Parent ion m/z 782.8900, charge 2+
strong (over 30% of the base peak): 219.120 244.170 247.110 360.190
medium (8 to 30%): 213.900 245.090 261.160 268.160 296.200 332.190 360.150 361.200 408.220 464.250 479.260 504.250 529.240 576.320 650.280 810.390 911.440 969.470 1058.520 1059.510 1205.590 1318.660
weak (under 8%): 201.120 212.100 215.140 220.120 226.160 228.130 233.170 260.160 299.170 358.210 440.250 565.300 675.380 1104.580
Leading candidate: M[+15.9949]VIFFTSGTTGYPK [0.99]
Error: +0.7 ppm
Bond coverage: 8 of 13
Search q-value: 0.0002
Precursor neutral mass: 1563.765 Da
Peptide ends: one end was not made by the enzyme
Order not fixed by the main ion series: M1-V2, S7-T9, G11-Y12, P13-K14
Peak assignments: 244.170 -> y2 +PK, 464.250 -> y4 +GY, 565.300 -> y5 +T, 810.390 -> y8 +SGT, 911.440 -> y9 +T, 1058.520 -> y10 +F, 1205.590 -> y11 +F, 1318.660 -> y12 +I, 247.110 -> b2 +M[+15.9949]V, 360.190 -> b3 +I, 219.120 -> a2, 261.160 -> int. IF

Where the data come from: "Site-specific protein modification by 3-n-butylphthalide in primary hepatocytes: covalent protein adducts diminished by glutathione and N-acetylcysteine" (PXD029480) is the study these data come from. Sample species: Rattus norvegicus. Proteolysis: trypsin. What were the spectra measured on? Q Exactive HF-X.